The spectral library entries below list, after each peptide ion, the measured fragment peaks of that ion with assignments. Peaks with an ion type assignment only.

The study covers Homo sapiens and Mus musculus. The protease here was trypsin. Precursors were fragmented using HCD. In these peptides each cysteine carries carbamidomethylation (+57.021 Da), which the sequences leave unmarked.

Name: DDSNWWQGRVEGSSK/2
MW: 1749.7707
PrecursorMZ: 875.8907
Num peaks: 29
129.102 49 y1-H2O
130.086 18 y1-NH3
147.112 43 y1
159.091 18 imm. W
203.066 8 a2
231.061 10 b2
234.144 17 y2
321.177 9 y3
378.196 22 y4
414.123 23 b4-H2O
432.131 22 b4
507.235 12 y5
567.285 17 y10++
618.209 29 b5
660.328 32 y11++
717.348 16 y12++
760.862 86 y13++
818.375 41 y14++
819.431 50 y8
866.888 39 precursor-H2O++
930.461 17 y9-NH3
947.492 64 y9
1133.573 100 y10
1244.542 13 b10
1319.648 34 y11
1373.603 37 b11
1430.602 10 b12
1517.647 18 b13
1604.668 17 b14
Match probability: 99%

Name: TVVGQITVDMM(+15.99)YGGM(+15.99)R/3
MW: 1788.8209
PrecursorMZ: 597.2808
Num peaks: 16
136.076 46 imm. Y
173.128 100 a2
175.120 20 y1
201.124 66 b2
285.155 26 internal VGQ
372.198 15 y4-CH4SO
436.196 30 y4
467.259 12 b5-H2O
535.261 20 y5-CH4SO
599.264 27 y5
699.404 14 b7
746.293 15 y6
877.332 11 y7
913.509 13 b9
928.366 29 y8-CH4SO
992.366 19 y8
Match probability: 95%

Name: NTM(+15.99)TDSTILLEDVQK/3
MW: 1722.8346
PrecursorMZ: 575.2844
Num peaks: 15
129.102 62 y1-H2O
130.086 29 y1-NH3
147.113 56 y1
258.143 23 y2-NH3
275.170 17 y2
343.161 16 internal DVQ
358.163 12 internal LED
374.242 12 y3
489.267 28 y4
618.309 68 y5
731.398 100 y6
749.275 24 b7-H2O
805.415 31 y14++
844.485 71 y7
862.353 16 b8-H2O
Match probability: 99%

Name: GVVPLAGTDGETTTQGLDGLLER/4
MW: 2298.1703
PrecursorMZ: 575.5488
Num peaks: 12
129.102 100 a2
157.097 46 b2
175.119 38 y1
230.113 16 internal AGT
256.166 25 b3
304.160 16 y2
417.244 37 y3
587.350 39 y5
702.374 60 y6
815.463 15 y7
872.480 56 y8
1000.539 16 y9
Match probability: 99%

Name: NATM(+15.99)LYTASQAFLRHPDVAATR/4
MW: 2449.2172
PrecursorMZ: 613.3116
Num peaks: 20
110.071 32 imm. H
120.081 100 imm. F
136.076 48 imm. Y
158.092 46 a2
175.120 22 y1
186.087 25 b2
249.092 24 internal TM(+15.99)
365.196 27 y7++
517.313 21 y5
635.335 29 y17+++
641.854 35 y11++
673.034 19 y18+++
677.376 52 y12++
729.396 18 y7
741.399 37 y13++
784.915 42 y14++
820.442 52 y15++
870.961 99 y16++
952.489 70 y17++
1009.038 47 y18++
Match probability: 99%